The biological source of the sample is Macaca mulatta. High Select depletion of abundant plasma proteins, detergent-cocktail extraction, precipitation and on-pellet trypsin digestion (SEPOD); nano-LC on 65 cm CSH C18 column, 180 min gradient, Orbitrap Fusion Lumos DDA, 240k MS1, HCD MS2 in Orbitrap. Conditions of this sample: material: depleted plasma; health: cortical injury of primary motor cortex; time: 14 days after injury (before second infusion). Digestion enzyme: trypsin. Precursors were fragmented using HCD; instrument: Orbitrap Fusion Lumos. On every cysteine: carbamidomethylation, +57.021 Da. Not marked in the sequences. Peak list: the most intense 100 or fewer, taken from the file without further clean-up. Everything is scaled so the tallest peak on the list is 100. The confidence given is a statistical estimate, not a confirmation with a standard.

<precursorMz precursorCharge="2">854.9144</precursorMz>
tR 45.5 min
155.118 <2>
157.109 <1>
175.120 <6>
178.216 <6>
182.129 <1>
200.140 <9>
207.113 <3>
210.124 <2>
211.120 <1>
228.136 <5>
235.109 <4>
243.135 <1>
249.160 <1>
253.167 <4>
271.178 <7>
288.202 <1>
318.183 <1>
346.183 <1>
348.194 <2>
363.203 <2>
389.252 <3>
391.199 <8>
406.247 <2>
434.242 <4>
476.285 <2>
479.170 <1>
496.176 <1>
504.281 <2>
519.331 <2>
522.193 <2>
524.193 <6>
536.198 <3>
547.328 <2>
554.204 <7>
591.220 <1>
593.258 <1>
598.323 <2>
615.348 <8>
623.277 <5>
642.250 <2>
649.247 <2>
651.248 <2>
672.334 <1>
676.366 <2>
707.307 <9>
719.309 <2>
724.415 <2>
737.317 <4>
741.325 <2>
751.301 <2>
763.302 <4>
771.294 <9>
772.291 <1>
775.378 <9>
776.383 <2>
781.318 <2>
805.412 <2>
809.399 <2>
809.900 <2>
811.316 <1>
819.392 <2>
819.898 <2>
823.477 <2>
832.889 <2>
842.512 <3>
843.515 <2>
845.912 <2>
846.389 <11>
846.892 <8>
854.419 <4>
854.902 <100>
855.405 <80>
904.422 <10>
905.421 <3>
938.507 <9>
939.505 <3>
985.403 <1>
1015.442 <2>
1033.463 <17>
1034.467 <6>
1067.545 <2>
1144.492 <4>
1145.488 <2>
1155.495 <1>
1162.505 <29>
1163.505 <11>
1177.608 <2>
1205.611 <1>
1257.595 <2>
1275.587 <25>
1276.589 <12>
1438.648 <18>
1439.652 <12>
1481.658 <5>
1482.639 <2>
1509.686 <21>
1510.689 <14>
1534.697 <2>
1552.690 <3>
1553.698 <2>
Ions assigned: y1 +R = 175.120, y2 +L = 288.202, y3 +T = 389.252, y5 +PE = 615.348, y6 +C = 775.378, y7 +E = 904.422, y8 +E = 1033.463, y9 +E = 1162.505, y10 +L = 1275.587, y11 +Y = 1438.648, y12 +A = 1509.686, y13(2+) +K = 819.392, b2 +AK = 200.140, b3 +A = 271.178, b4 +Y = 434.242, b5 +L = 547.328, b6 +E = 676.366, b7 +E = 805.412, b13 = 1534.697, y1-H2O = 157.109, y5-NH3 = 598.323, y8-H2O = 1015.442, y9-H2O = 1144.492, y10-H2O = 1257.595, b2-H2O = 182.129, b3-H2O = 253.167, a4 = 406.247, a5 = 519.331, p-H2O(2+) = 845.912, internal-AY-CO = 207.113, internal-AY = 235.109, internal-LE = 243.135, internal-AYL = 348.194, internal-KAY = 363.203, internal-KAYL = 476.285, y6 isotope = 776.383, y13(2+) isotope = 819.898, y7 isotope = 905.421, y8 isotope = 1034.467, y9-H2O isotope = 1145.488, y9 isotope = 1163.505, y10 isotope = 1276.589, y11 isotope = 1439.652, y12 isotope = 1510.689
Leading candidate: AKAYLEEECPETLR
Assignment confidence: high, 99%
Other candidates: none found
PTMs: only the fixed ones
Calculated mass: 1707.8138 Da
Precursor error: +0.3 ppm
Bonds covered: 12 of 13
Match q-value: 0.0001
Neutral mass: 1707.814 Da
Order not fixed by the main ion series: P10-E11
Probably co-isolated: RAPQTGIVDECCFR [z=2] - y4 = 642.250, b7 = 724.415, y5 = 771.294, b8 = 823.477, b9 = 938.507, b10 = 1067.545, y9 = 1155.495, y12 = 1481.658, y13 = 1552.690